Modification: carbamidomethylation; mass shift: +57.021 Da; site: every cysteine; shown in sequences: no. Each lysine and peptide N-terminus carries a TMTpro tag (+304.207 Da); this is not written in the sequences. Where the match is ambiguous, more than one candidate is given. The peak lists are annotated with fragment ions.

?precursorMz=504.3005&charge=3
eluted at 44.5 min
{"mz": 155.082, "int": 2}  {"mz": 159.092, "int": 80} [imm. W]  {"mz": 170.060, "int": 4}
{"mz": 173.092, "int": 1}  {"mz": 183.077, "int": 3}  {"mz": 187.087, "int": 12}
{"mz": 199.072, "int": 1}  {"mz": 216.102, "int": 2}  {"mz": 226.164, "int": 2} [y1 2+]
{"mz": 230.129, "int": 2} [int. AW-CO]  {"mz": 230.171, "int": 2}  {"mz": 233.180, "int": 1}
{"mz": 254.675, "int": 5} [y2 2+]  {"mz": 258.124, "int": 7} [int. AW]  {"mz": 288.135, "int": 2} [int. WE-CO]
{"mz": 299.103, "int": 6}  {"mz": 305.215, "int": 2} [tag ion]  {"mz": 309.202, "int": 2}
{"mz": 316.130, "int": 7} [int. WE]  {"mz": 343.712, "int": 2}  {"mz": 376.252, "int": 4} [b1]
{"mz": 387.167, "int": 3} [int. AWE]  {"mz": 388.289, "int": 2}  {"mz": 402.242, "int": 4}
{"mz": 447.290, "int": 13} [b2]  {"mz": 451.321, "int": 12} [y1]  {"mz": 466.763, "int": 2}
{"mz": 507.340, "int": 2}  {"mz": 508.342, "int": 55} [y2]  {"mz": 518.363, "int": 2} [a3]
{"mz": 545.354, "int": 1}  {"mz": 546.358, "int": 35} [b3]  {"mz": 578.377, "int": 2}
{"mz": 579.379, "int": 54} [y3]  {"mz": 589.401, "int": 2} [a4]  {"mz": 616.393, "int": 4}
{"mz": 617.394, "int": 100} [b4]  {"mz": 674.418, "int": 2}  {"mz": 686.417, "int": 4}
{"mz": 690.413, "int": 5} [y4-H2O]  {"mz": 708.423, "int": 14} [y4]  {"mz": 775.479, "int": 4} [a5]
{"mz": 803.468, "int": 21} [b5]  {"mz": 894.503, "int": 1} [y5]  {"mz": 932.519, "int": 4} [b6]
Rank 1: AAVAWEAGK
Probability: 0.90
Modifications: only the fixed ones
Molecular formula: C57[13C]14H113N13[15N]4O18
Calculated mass: 1509.8801 Da
Mass error: -0.3 ppm
Precursor neutral mass: 1509.880 Da
Stretches of unproven order: none

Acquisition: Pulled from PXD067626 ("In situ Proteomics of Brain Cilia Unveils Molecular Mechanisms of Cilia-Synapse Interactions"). This sample is of Mus musculus origin. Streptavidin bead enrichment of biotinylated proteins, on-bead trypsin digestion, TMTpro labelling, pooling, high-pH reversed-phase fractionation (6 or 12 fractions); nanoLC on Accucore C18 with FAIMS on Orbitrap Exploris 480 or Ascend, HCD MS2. Recorded for this sample: extract: streptavidin-enriched biotinylated proteins; fraction: fraction 7. Peptides were produced with trypsin as the protease. Peptide fragmentation: HCD.